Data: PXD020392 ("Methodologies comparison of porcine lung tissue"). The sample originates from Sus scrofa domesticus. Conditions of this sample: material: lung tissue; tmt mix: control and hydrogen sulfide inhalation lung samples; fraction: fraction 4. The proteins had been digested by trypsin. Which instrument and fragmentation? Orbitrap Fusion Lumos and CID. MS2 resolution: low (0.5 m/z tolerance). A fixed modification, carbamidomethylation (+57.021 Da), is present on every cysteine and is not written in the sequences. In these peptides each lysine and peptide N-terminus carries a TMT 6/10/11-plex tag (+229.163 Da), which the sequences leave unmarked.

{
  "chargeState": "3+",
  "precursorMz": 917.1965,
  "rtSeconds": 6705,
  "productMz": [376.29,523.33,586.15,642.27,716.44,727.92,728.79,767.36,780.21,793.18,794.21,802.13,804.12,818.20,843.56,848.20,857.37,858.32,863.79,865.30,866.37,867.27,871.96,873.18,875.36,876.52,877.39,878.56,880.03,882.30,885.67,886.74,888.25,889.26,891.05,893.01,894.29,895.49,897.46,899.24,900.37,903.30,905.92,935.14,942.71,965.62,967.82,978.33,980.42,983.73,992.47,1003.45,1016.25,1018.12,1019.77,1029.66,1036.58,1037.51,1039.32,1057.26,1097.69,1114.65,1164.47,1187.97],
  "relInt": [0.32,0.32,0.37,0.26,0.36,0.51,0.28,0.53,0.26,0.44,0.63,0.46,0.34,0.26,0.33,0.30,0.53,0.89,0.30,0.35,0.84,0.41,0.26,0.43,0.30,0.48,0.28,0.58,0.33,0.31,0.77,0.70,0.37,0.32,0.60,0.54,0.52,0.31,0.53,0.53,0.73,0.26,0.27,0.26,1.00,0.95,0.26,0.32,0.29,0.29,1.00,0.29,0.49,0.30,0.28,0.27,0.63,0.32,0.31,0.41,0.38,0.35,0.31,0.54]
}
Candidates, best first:
1. LKLEVELGNMQGLVEDFK | 99%
Modified residues: only the fixed ones
Monoisotopic mass: 2748.5704 Da
Mass error: -1.0 ppm
Explained intensity: 28%
Bonds covered: 9 of 17
Peak assignments: {"376.29": "y1", "523.33": "y2", "586.15": "b6(2+)", "642.27": "b7(2+)", "727.92": "b9(2+)", "767.36": "y4", "857.37": "b11(2+)", "866.37": "y5", "867.27": "y5 13C", "942.71": "b4 or b13(2+)", "992.47": "b14(2+)", "1036.58": "y7", "1037.51": "y7 13C", "1164.47": "y8", "1187.97": "b17(2+)"}